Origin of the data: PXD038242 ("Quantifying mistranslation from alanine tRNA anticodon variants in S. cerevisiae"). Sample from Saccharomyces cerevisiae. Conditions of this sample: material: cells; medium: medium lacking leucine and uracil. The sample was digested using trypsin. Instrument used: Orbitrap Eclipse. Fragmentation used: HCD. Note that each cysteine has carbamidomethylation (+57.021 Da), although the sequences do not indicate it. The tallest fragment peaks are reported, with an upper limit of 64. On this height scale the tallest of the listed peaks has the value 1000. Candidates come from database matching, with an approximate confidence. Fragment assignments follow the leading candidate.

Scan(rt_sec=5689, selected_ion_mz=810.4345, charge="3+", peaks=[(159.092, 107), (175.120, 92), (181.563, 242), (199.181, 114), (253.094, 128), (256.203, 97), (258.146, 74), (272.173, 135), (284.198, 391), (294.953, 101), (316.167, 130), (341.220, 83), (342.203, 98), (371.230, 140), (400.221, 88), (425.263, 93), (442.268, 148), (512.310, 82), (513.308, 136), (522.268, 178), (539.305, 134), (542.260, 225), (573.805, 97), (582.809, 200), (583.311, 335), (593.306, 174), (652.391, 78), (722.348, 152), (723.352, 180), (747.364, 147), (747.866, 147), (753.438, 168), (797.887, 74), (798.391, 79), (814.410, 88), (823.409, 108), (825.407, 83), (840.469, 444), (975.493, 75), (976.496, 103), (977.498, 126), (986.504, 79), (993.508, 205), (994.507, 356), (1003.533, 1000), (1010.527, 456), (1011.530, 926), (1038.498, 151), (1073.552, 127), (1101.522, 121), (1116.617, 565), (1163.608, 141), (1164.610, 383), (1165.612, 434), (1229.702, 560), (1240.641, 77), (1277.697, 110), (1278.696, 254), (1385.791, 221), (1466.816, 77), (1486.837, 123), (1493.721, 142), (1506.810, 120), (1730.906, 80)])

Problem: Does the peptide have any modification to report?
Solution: Yes. To be listed: acetylation on K2.

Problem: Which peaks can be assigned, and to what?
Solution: 175.12 -> y1, 425.26 -> y3, 539.31 -> y4, 652.39 -> y5, 753.44 -> y6, 840.47 -> y7, 1003.53 -> y8, 1116.62 -> y9, 1229.70 -> y10, 1385.79 -> y12, 1486.84 -> y13, 1730.91 -> y15, 1073.55 -> y19^2+, 284.20 -> b2, 371.23 -> b3, 442.27 -> b4, 513.31 -> b5, 814.41 -> b7, 1101.52 -> b10, 986.50 -> y8-NH3, 542.26 -> b10-H2O^2+, 256.20 -> a2, 258.15 -> internal-K(ac)S, 400.22 -> internal-K(ac)SAA, 159.09 -> Imm-W

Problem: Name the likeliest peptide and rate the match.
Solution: IK(ac)SAAWDETGVLIYSTLNHIR
Confidence in the match: high, 95%
Alternative assignments: (ac)-IKSAAWDETGVLIYSTLNHIR (very low, 5%)
The peaks do not settle the modification site.

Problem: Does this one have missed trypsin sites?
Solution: Zero missed sites.